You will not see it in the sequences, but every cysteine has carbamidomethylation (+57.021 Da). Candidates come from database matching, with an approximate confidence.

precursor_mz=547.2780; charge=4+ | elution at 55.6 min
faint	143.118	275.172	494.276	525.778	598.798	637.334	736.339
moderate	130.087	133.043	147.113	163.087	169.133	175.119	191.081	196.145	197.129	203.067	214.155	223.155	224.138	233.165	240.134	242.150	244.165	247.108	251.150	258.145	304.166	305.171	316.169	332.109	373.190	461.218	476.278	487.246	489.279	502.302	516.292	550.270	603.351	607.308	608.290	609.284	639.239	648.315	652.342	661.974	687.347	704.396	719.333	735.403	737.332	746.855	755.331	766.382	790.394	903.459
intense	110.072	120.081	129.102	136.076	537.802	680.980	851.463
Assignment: HIGSVHNLDPVNHNYGSLGR 99%
PTMs: none | Chemical formula: C94H144N32O29 | Error: +2.4 ppm | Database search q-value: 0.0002 | Source protein: 3-hydroxyisobutyrate dehydrogenase (GEV33_009687, A0A8J6HE63) | Measured neutral mass: 2185.083 Da | Stretches of unproven order: H1-I2, G3-V5, L8-D9, P10-H13, G16-G19
Explained peaks: immonium H at 110.072 | immonium Y at 136.076 | y1+ at 175.119 | a2+ at 223.155 | internal IGS-H2O at 240.134 | b2+ at 251.150 | internal IGS at 258.145 | b6++ at 316.169 | b7++ at 373.190 | b9++ at 487.246 | y5+ at 489.279 | b5+ at 494.276 | y10-NH3++ at 550.270 | y11-NH3++ at 598.798 | y11++ at 607.308 | y6+ at 652.342 | y7+ at 766.382

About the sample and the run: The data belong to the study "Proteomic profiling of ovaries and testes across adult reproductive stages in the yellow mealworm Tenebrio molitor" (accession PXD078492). Source organism: Tenebrio molitor. The digesting enzyme was trypsin. Instrument: Q Exactive HF (fragmentation by HCD).